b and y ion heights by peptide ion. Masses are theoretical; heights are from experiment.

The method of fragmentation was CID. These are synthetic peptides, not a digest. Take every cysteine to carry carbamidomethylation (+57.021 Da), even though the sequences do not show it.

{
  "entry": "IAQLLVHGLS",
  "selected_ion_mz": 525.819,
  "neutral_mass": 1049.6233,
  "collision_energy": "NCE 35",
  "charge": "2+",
  "peaks": {"185.13": [9, "b2"], "313.19": [13, "b3"], "413.21": [27, "y4"], "416.76": [16, "b8++"], "426.27": [11, "b4"], "433.76": [16, "y8++"], "469.28": [24, "y9++"], "473.30": [100, "b9++"], "512.28": [36, "y5"], "539.36": [11, "b5"], "625.37": [18, "y6"], "638.42": [11, "b6"], "738.45": [22, "y7"], "775.48": [7, "b7"], "832.50": [20, "b8"], "866.51": [13, "y8"], "937.55": [4, "y9"], "945.59": [27, "b9"]}
}

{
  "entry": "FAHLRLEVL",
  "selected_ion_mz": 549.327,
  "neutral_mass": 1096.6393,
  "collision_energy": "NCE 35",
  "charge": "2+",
  "peaks": {"231.17": [4, "y2"], "356.17": [6, "b3"], "360.21": [2, "y3"], "369.72": [1, "b6++"], "434.25": [21, "b7++"], "440.27": [45, "y7++"], "469.26": [13, "b4"], "473.30": [2, "y4"], "475.79": [5, "y8++"], "483.78": [100, "b8++"], "625.36": [3, "b5"], "629.40": [6, "y5"], "738.44": [2, "b6"], "742.48": [9, "y6"], "867.48": [10, "b7"], "879.54": [4, "y7"], "966.55": [4, "b8"]}
}

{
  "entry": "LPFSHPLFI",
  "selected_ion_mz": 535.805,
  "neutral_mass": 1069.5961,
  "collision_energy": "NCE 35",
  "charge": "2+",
  "peaks": {"211.14": [5, "b2"], "279.17": [40, "y2"], "291.66": [2, "b5++"], "340.18": [9, "b6++"], "358.21": [7, "b3"], "392.25": [9, "y3"], "396.72": [22, "b7++"], "430.74": [5, "y7++"], "445.24": [10, "b4"], "470.26": [100, "b8++"], "479.26": [86, "y8++"], "489.31": [28, "y4"], "582.30": [14, "b5"], "626.37": [9, "y5"], "679.36": [9, "b6"], "713.40": [3, "y6"], "792.44": [41, "b7"], "860.47": [14, "y7"], "939.51": [21, "b8"], "957.52": [10, "y8"]}
}

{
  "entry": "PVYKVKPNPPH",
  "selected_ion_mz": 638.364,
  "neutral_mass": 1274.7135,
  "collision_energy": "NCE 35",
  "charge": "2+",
  "peaks": {"197.13": [10, "b2"], "253.13": [13, "y2"], "350.18": [85, "y3"], "360.19": [25, "b3"], "458.77": [2, "y8++"], "464.23": [6, "y4"], "488.29": [38, "b4"], "512.30": [8, "b9++"], "540.30": [78, "y9++"], "561.28": [100, "y5"], "587.36": [57, "b5"], "589.84": [18, "y10++"], "689.37": [74, "y6"], "715.45": [32, "b6"], "788.44": [88, "y7"], "812.50": [4, "b7"], "916.54": [32, "y8"], "926.55": [70, "b8"], "1023.60": [17, "b9"], "1079.60": [39, "y9"], "1120.65": [3, "b10"]}
}

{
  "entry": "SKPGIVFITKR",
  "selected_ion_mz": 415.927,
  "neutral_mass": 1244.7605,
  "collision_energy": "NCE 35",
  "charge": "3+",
  "peaks": {"157.10": [1, "b3++"], "175.12": [1, "y1"], "185.61": [2, "b4++"], "216.13": [11, "b2"], "291.68": [1, "b6++"], "303.21": [2, "y2"], "313.19": [1, "b3"], "332.71": [2, "y5++"], "365.22": [2, "b7++"], "370.21": [2, "b4"], "382.24": [3, "y6++"], "404.26": [7, "y3"], "467.30": [3, "y8++"], "483.29": [6, "b5"], "515.82": [100, "y9++"], "536.33": [3, "b10++"], "579.87": [1, "y10++"], "582.36": [2, "b6"], "664.41": [3, "y5"]}
}

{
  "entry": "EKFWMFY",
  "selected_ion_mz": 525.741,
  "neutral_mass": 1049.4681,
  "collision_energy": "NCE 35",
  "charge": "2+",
  "peaks": {"182.08": [75, "y1"], "258.14": [3, "b2"], "329.15": [100, "y2"], "405.21": [8, "b3"], "435.20": [31, "b6++"], "460.19": [67, "y3"], "461.22": [12, "y6++"], "591.29": [8, "b4"], "646.27": [15, "y4"], "722.33": [19, "b5"], "793.34": [38, "y5"], "869.40": [35, "b6"], "921.43": [4, "y6"]}
}